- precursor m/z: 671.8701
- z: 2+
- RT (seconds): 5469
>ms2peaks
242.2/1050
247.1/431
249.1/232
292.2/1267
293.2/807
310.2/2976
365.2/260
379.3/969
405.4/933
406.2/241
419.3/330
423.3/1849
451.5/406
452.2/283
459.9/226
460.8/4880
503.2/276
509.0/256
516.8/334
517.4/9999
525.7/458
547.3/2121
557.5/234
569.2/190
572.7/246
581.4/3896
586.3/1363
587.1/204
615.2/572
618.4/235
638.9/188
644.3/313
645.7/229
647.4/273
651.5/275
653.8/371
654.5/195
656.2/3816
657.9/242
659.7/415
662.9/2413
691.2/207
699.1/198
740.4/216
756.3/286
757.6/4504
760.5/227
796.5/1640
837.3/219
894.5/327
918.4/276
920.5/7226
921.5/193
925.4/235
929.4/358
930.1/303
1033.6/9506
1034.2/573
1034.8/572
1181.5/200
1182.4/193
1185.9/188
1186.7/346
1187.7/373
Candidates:
* [+304.2071]-NQPIYIQY	near certain
Chemical formula: C57[13C]7H96N12[15N]2O17 | Precursor error: +0.2 ppm | Matched intensity: 50% | Bond coverage: 6 of 7 | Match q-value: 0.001 | Protein: Polypyrimidine tract-binding protein 2 (Ptbp2, Q91Z31) | Position in protein: 123-130 | Organism: Mus musculus | Cleavage: one end was not made by the enzyme | Order not shown by the fragments: Q7-Y8
Ions assigned: y2-H2O at 292.2; y2 at 310.2; y3-H2O at 405.4; b1 at 419.3; y3 at 423.3; b2 at 547.3; y4 at 586.3; y4 M+1 at 587.1; b3 at 644.3; p-H2O++ at 662.9; b4-NH3 at 740.4; b4 at 757.6; y6 at 796.5; b5 at 920.5; b5 M+1 at 921.5; b6 at 1033.6

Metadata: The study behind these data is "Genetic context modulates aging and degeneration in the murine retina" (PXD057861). Taxon: Mus musculus. Conditions of this sample: material: retina; mixed conditions: nine mouse strains at 4, 12 and 18 months, both sexes, plus pooled carrier channel. The proteins underwent trypsin digestion. Measured on Orbitrap Eclipse (CID). MS2 resolution: low (0.5 m/z tolerance).